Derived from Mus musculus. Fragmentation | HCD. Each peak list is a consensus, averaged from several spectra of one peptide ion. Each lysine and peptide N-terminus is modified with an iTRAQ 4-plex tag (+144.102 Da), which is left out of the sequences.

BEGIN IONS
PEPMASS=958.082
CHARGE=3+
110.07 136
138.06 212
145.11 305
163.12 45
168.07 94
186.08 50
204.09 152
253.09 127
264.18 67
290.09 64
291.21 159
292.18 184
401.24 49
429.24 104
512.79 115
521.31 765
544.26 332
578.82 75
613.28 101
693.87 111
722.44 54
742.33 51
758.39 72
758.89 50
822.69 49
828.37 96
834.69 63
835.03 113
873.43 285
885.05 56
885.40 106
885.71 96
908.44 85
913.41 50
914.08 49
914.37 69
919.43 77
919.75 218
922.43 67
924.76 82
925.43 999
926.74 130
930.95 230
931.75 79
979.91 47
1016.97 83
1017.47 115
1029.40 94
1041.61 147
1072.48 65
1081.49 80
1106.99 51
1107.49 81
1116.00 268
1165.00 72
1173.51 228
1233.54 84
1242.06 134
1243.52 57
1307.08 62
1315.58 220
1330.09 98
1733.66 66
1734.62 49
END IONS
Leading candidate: FHDS[+79.9663]EGDDTEETEDYRQFRK - 0.99
Molecular formula: C113[13C]6H175N32[15N]2O47P
Calculated mass: 2871.2228 Da
Explained intensity: 68%
Backbone bonds with an ion: 13 of 19
Residues whose order the peaks leave open: G6-D7, T9-E10, T12-E13, Y15-R16, Q17-R19
Peak assignments:
- 925.43: prec-H3PO4+++
- 521.31: y6++
- 544.26: b3
- 145.11: intact tag
- 873.43: y12++
- 1116.00: y17-H3PO4++
- 930.95: y13++
- 1173.51: y18-H3PO4++
- 292.18: b1
- 291.21: y1
- 1041.61: y6
- 110.07: imm H
- 1242.06: y19-H3PO4++
- 253.09: internal-HD
- 512.79: y6-NH3++
- 1017.47: y15++ isotope
- 693.87: y9++
- 429.24: b2
- 613.28: b4-H3PO4
- 1029.40: b8-H3PO4
- 1016.97: y15++
- 1081.49: y16++
- 578.82: y7++
- 758.39: y10++
- 1165.00: y17++
- 914.37: b7-H3PO4
- 264.18: a1
- 922.43: y13-NH3++
- 1733.66: b14-H3PO4
- 1072.48: y16-H2O++
- 722.44: y4
- 742.33: b5-H3PO4
- 758.89: y10++ isotope
- 401.24: a2